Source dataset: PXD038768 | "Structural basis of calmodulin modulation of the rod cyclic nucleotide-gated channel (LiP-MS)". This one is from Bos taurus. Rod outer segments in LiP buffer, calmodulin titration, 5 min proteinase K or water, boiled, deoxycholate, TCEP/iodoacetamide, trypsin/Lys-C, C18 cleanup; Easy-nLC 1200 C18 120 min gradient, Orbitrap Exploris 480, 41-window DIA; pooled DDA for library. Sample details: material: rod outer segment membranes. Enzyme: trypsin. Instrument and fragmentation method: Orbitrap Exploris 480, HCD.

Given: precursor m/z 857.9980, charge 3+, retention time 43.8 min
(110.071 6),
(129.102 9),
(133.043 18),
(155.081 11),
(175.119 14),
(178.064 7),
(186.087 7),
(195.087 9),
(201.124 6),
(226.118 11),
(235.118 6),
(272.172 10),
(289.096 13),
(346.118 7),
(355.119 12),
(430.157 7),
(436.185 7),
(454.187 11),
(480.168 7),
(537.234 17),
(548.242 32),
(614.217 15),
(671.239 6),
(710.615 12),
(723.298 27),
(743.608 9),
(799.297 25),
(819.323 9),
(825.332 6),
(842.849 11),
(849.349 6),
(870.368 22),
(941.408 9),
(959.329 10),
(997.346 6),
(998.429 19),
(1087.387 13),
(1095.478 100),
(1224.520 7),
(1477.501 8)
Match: GHC(+57.02)VC(+57.02)GQC(+57.02)QC(+57.02)TEPGAFGETC(+57.02)EK
Estimated probability: 99%
Formula: C100H154N32O38S5
Calculated monoisotopic mass: 2570.9705 Da
Explained intensity: 81%
Cleavages seen: 16 of 21
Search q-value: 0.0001
Measured neutral mass: 2570.972 Da
Residues the ladder does not order: G1-H2, C10-T11, G17-E18, C20-K22
Ions assigned:
(110.071 6) "imm(H)",
(129.102 9) "y1-H2O",
(133.043 18) "imm(C(cam))",
(155.081 11) "int(PG)",
(175.119 14) "?",
(178.064 7) "b3++",
(186.087 7) "int(GQ)",
(195.087 9) "b2",
(201.124 6) "?",
(226.118 11) "int(PGA)",
(235.118 6) "?",
(272.172 10) "?",
(289.096 13) "int(QC(+57.02))",
(346.118 7) "int(C(+57.02)GQ)",
(355.119 12) "b3",
(430.157 7) "?",
(436.185 7) "y3",
(454.187 11) "b4",
(480.168 7) "b8++",
(537.234 17) "y4",
(548.242 32) "y10++",
(614.217 15) "b5",
(671.239 6) "b6",
(710.615 12) "?",
(723.298 27) "y6",
(743.608 9) "?",
(799.297 25) "b7",
(819.323 9) "?",
(825.332 6) "?",
(842.849 11) "?",
(849.349 6) "?",
(870.368 22) "y7",
(941.408 9) "y8",
(959.329 10) "b8",
(997.346 6) "?",
(998.429 19) "y9",
(1087.387 13) "b9",
(1095.478 100) "y10",
(1224.520 7) "y11",
(1477.501 8) "b12"